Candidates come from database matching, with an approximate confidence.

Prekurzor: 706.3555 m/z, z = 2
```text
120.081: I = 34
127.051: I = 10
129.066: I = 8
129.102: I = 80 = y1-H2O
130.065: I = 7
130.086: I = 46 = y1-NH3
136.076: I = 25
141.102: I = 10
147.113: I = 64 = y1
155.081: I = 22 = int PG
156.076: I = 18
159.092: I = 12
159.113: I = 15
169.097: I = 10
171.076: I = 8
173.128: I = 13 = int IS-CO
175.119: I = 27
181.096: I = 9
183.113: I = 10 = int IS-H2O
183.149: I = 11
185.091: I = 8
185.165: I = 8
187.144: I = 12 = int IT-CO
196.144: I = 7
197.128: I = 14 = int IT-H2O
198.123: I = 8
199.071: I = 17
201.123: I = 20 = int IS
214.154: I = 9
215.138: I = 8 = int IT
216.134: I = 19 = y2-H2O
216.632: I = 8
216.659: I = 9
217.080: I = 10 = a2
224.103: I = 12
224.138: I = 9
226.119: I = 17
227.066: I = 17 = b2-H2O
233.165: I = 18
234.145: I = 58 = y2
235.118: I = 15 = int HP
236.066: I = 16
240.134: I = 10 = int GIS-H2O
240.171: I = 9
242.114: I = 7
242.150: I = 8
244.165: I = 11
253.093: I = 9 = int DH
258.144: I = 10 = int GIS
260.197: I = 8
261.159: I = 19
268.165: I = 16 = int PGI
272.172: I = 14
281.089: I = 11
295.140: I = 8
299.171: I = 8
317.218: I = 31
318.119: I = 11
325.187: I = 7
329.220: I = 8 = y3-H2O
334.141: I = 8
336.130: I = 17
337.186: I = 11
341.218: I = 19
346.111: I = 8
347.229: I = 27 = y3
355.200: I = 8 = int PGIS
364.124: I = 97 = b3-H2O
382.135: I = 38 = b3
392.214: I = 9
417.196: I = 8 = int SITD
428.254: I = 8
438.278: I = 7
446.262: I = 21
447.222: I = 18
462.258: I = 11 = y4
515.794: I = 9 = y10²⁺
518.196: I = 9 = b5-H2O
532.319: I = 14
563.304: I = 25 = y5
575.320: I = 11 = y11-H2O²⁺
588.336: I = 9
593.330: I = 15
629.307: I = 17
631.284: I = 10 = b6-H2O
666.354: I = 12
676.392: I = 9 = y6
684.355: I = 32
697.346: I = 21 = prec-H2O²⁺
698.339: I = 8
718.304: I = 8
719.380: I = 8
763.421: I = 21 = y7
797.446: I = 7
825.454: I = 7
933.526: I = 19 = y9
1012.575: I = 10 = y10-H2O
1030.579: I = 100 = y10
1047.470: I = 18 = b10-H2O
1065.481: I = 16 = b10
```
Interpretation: [Acetyl]-SDHPGISITDLSK
Reliability: strong, 90%
Mods: acetylation on the N-terminus | Molecular formula: C60H98N16O23 | Theoretical neutral mass: 1410.6991 Da | Error: -1.9 ppm | Matched intensity: 55% | Backbone bonds with an ion: 9 of 12 | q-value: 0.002 | Observed mass: 1410.696 Da | Residues whose order the peaks leave open: S1-H3, G5-I6

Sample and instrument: Sample: Mus musculus. Sample conditions: strain: E14 embryonic stem cells; material: cells; treatment: bait: 3HA-Ssrp1; extract: anti-HA immunoprecipitation. Digested with trypsin. Recorded with HCD fragmentation (instrument: Q Exactive).